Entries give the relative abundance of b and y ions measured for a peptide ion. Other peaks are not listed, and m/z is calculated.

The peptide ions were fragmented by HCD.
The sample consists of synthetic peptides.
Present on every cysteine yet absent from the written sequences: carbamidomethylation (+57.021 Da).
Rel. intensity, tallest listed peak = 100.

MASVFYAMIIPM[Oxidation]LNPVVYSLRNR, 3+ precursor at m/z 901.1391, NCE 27
203.085 11 b2
290.117 14 b3
389.185 15 b4
536.254 12 b5
787.927 100 y13++
844.469 52 y14++
901.011 30 y15++
966.531 38 y16++
1002.050 62 y17++
1083.582 43 y18++
1157.116 39 y19++

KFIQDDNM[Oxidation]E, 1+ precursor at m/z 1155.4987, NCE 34
148.060 2 y1
276.171 28 b2
295.096 31 y2
389.255 51 b3
409.139 20 y3
517.313 36 b4
524.166 5 y4
632.340 90 b5
639.193 8 y5
747.367 100 b6
767.251 17 y6
861.410 36 b7
880.335 13 y7
1008.445 8 b8
1027.404 4 y8

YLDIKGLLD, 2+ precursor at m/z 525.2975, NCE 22
134.045 12 y1
247.129 9 y2
277.155 45 b2
360.213 1 y3
387.224 1 y7++
392.182 10 b3
402.237 2 b7++
417.234 1 y4
443.766 1 y8++
458.779 10 b8++
505.266 4 b4
545.329 8 y5
633.361 1 b5
658.413 10 y6
690.382 1 b6
773.440 100 y7
803.466 16 b7
886.524 12 y8
916.550 14 b8

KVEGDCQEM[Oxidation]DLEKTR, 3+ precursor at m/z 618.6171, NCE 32
175.119 28 y1
202.634 7 y3++
228.171 23 b2
276.167 44 y2
323.698 18 y5++
345.150 7 b6++
357.213 21 b3
381.211 13 y6++
404.262 56 y3
454.729 19 y7++
473.700 11 b8++
519.250 10 y8++
529.262 34 b5
533.304 75 y4
583.280 6 y9++
604.732 9 b10++
646.388 48 y5
663.295 31 y10++
689.292 24 b6
720.808 10 y11++
749.319 43 y12++
761.415 86 y6
813.840 100 y13++
817.351 29 b7
863.375 62 y14++
908.451 29 y7
946.393 22 b8
1037.493 26 y8
1208.456 12 b10

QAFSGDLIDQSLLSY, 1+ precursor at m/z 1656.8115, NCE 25
434.203 1 b4
495.281 1 y4
582.313 1 y5
606.252 6 b6
710.372 10 y6
719.336 18 b7
825.399 15 y7
832.420 56 b8
938.483 13 y8
947.447 46 b9
1051.567 10 y9
1075.505 43 b10
1162.537 37 b11
1166.594 2 y10
1223.615 8 y11
1275.622 56 b12
1310.647 11 y12
1388.706 100 b13
1457.716 36 y13
1475.738 45 b14

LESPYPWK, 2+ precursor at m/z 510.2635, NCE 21
147.113 3 y1
243.134 69 b2
330.166 17 b3
333.192 1 y2
345.684 2 y5++
389.200 13 y6++
430.245 9 y3
590.282 3 b5
593.308 3 y4
690.361 30 y5
777.393 100 y6
873.414 2 b7
906.436 13 y7

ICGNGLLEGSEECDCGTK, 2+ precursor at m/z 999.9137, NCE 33
147.113 3 y1
248.160 3 y2
274.122 34 b2
305.182 13 y3
331.143 12 b3
445.186 10 b4
465.213 54 y4
502.208 22 b5
580.240 21 y5
615.292 11 b6
740.270 38 y6
857.419 2 b8
869.313 24 y7
998.355 20 y8
1085.387 23 y9
1142.409 100 y10
1271.451 77 y11
1384.536 52 y12
1497.620 8 y13
1554.641 9 y14
1725.705 6 y16

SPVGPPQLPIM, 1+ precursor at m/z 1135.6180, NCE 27
284.160 5 b3
663.346 16 b7
776.430 100 b8
795.443 48 y7
852.465 20 y8
986.567 12 b10